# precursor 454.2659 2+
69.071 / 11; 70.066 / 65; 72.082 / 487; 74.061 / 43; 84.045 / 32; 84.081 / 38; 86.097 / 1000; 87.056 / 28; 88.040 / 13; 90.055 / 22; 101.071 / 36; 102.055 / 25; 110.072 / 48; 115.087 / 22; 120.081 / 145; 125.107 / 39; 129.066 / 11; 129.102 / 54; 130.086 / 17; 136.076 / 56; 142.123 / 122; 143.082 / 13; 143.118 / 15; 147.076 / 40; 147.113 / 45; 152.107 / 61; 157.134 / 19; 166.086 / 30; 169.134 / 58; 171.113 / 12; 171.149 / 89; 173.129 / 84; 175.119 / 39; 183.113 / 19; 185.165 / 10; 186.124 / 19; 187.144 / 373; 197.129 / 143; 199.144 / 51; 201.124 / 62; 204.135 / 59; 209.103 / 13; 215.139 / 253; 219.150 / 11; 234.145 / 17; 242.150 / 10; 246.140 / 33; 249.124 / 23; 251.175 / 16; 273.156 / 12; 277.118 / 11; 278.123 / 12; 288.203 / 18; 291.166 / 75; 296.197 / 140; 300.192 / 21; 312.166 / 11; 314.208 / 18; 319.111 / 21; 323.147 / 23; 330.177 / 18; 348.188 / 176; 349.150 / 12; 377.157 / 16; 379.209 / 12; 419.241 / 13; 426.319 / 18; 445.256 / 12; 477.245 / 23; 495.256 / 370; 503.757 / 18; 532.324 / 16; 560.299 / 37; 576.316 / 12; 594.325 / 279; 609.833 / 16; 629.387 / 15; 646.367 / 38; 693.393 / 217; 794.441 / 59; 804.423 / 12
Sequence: LTVVFGSGK
Confidence in the match: confident
Modified residues: none
Elemental formula: C42H70N10O12
Calculated monoisotopic mass: 906.5175 Da
Source protein: Uncharacterized protein (H16_A2791, Q0K801)
Taxon: Cupriavidus necator
Neutral mass: 906.517 Da
Termini: one end was not made by the enzyme
Fragment annotation: 72.082 (imm(V)); 74.061 (imm(T)); 84.081 (imm(K-17)); 86.097 (imm(L/I)); 120.081 (imm(F)); 129.102 (y1-18); 130.086 (y1-17); 147.113 (y1); 166.086 (y4-17^2); 171.149 (internal-VV-28); 173.129 (internal-TV-28); 183.113 (internal-TV-18); 186.124 (y2-18); 187.144 (a2); 197.129 (b2-18); 199.144 (internal-VV); 201.124 (internal-TV); 204.135 (y2); 215.139 (b2); 273.156 (y3-18); 291.166 (y3); 296.197 (b3-18); 300.192 (internal-TVV); 314.208 (b3); 330.177 (y4-18); 348.188 (y4); 349.150 (internal-FGSG); 445.256 (p-18^2); 477.245 (y5-18); 495.256 (y5); 576.316 (y6-18); 594.325 (y6); 693.393 (y7); 794.441 (y8)

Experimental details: Organism of origin: Cupriavidus necator H16. The sample: strain: H16 (DSM 428); genome: GCA_000009285.2; material: whole cells; setting: chemostat steady state; medium: minimal medium, ammonium limitation (fructose carbon source); dilution rate: 0.20 per hour. Cleaved with trypsin. Fragmentation was carried out by HCD, with Q Exactive HF as the instrument.